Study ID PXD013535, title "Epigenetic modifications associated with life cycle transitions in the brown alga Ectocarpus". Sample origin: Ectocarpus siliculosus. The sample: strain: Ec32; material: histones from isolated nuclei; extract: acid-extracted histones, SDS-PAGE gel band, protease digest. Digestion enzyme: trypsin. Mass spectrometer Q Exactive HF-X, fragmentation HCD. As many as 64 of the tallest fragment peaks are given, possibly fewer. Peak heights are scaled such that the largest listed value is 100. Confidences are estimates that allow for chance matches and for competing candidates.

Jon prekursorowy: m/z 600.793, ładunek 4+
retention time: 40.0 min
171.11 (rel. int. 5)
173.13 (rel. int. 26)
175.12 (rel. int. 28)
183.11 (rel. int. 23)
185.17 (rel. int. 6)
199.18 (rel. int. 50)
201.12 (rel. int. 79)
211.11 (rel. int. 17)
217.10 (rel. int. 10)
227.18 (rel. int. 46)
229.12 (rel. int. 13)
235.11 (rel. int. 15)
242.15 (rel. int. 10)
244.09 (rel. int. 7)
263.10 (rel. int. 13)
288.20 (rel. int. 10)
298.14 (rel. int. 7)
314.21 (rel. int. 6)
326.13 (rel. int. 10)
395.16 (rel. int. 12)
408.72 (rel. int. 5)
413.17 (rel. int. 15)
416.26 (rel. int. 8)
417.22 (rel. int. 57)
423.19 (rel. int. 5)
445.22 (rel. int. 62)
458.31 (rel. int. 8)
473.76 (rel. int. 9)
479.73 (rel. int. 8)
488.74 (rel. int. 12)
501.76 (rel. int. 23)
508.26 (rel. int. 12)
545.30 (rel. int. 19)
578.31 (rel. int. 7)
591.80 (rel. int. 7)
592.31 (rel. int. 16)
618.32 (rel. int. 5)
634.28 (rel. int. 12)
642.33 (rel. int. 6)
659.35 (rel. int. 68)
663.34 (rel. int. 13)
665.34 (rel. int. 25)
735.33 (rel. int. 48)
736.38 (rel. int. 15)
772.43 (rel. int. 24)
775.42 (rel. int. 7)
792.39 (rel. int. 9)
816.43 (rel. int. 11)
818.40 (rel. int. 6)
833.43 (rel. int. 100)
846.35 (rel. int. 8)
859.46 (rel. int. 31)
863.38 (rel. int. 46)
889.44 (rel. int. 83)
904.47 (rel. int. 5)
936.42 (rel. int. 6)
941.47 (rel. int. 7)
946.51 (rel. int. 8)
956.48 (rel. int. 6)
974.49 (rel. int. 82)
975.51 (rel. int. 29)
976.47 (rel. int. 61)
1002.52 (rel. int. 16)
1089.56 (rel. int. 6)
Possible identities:
1. FDQQSAEYKEEVLPASC(+71.04)TKR (40%)
2. other (60%)
Observed mass: 2399.143 Da
Ions assigned: 175.12 (y1 +R) | 578.31 (y4 +C(+71.04)TK) | 665.34 (y5 +S) | 736.38 (y6 +A) | 833.43 (y7 +P) | 417.22 (y7^2) | 946.51 (y8 +L) | 473.76 (y8^2) | 941.47 (y16^2) | 263.10 (b2 +FD) | 889.44 (y15-17^2) | 235.11 (a2)